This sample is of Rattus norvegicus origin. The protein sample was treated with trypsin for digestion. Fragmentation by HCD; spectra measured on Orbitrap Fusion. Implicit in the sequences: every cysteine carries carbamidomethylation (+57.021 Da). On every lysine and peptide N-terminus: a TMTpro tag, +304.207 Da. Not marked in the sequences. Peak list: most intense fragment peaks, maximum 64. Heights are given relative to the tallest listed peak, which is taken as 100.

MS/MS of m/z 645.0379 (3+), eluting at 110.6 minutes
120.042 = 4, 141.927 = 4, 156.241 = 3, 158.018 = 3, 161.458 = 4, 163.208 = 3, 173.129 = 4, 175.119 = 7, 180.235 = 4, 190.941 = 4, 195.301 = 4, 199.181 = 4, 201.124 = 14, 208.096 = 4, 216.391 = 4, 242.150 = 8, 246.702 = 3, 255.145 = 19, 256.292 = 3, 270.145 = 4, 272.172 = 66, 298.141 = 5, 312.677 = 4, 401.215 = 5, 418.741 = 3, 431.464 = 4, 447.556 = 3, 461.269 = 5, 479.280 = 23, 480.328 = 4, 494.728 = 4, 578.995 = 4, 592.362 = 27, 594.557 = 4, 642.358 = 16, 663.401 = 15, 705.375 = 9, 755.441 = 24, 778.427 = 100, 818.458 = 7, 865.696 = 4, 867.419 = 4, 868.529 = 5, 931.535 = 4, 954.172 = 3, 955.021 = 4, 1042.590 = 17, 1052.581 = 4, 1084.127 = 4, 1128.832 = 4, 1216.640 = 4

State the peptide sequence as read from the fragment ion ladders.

The precursor ion at m/z 645.0379 carries charge 3+, so its neutral mass is 1932.092 Da.

y series, read from the C-terminus, beginning at water plus a proton (19.018):
y1 175.119: +156.101 = R
y2 272.172: +97.053 = P
y3 401.215: +129.043 = E
y5 642.358: +241.143 = tentatively L/I + Q, order unknown
y6 755.441: +113.083 = L/I
y7 868.529: +113.088 = L/I
y9 1042.590: +174.061 = a mass that would fit S + S
Whole peptide (MH+) minus the last y ion: 890.51 = an unassigned stretch

With a proton (1.007) as the starting point, the b ladder from the N-terminus reads:
b2 479.280: +478.273 = a mass that would fit S + S, after taking off the terminal +304.21
b3 592.362: +113.082 = L/I
b4 663.401: +71.039 = A
b5 778.427: +115.026 = D

From b 778.427, y 1042.590 and the neutral mass: 113.09 = L/I

From these steps alone: [478.273]LADL[174.061]LL[241.143]EPR. Each L may be isoleucine.

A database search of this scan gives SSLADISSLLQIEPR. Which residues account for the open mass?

478.273 Da is [+304.2071]-SS, whose residues add up to 478.271.
174.061 Da is SS, whose residues add up to 174.064.
241.143 Da is QI, whose residues add up to 241.143.
Peptide mass: 1932.085 Da (calculated).

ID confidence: high
Annotated peaks: int(SL-CO) 173.129, y1 175.119, int(SL) 201.124, int(LQ) 242.150, y2-NH3 255.145, y2 272.172, y5-H2O++ 312.677, y3 401.215, b2-H2O 461.269, b2 479.280, b3 592.362, y5 642.358, b4 663.401, y6 755.441, b5 778.427, y7 868.529, y9 1042.590